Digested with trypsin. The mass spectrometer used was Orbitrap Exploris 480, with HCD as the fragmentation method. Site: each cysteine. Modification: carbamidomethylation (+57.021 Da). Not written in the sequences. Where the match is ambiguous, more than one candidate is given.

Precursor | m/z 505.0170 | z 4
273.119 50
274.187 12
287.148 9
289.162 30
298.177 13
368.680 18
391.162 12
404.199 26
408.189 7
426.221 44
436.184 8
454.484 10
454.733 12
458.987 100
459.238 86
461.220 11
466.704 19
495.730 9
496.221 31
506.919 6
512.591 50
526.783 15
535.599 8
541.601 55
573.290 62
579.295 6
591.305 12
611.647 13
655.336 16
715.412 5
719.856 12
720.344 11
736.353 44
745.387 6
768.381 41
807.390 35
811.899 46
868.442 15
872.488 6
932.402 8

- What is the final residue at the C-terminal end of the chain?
  Arginine, i.e. R.

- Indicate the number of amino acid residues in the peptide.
  Length: 17 residues.

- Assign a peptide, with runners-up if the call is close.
  LAPLSPEQEHNLREEVR
Probability: 0.99
Lower-ranked matches: none close

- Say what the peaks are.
  274.187  y2
526.783  y8 2+
591.305  y9 2+
655.336  y10 2+
719.856  y11 2+
768.381  y12 2+
512.591  y12 3+
811.899  y13 2+
541.601  y13 3+
868.442  y14 2+
579.295  y14 3+
611.647  y15 3+
458.987  y15 4+
298.177  internal PLS
459.238  y15 4+ 13C